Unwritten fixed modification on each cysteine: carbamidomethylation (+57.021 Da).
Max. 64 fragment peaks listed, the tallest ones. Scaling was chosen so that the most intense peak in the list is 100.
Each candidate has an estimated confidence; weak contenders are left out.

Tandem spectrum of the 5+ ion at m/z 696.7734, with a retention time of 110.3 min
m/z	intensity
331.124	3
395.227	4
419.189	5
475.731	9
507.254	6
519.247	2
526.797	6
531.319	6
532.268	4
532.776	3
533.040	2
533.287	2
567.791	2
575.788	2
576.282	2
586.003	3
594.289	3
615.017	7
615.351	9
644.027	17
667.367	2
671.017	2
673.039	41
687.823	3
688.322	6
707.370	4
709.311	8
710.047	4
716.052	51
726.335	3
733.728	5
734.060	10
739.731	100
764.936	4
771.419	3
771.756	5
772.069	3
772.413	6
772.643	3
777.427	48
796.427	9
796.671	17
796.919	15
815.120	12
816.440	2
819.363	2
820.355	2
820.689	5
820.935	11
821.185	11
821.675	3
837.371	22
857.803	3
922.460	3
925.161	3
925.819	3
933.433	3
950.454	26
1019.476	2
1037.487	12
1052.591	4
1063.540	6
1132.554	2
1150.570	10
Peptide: LSPPPSQSDQLLAESSSARPQLELHLRPQAAR
Probability correct: 90%
Formula: C149H247N47O49
Calculated mass: 3478.8281 Da
Error: +0.7 ppm
Explained intensity: 58%
Taxon: Homo sapiens
What each peak is: 331.124 int QSD, 395.227 b4, 507.254 int PPPSQ, 531.319 y9²⁺, 586.003 y15³⁺, 594.289 int PPPSQS, 615.017 y16³⁺, 615.351 y16³⁺ isotope, 644.027 y17³⁺, 673.039 y18³⁺, 707.370 b7, 716.052 y19³⁺, 739.731 y20³⁺, 764.936 y13²⁺, 777.427 y21³⁺, 815.120 y22³⁺, 857.803 y23³⁺, 925.161 y25³⁺, 1019.476 b10-H2O, 1037.487 b10, 1132.554 b11-H2O, 1150.570 b11

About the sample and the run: The study covers Homo sapiens and Mus musculus. Digestion protease: trypsin. Measurements were performed with Q Exactive as the instrument.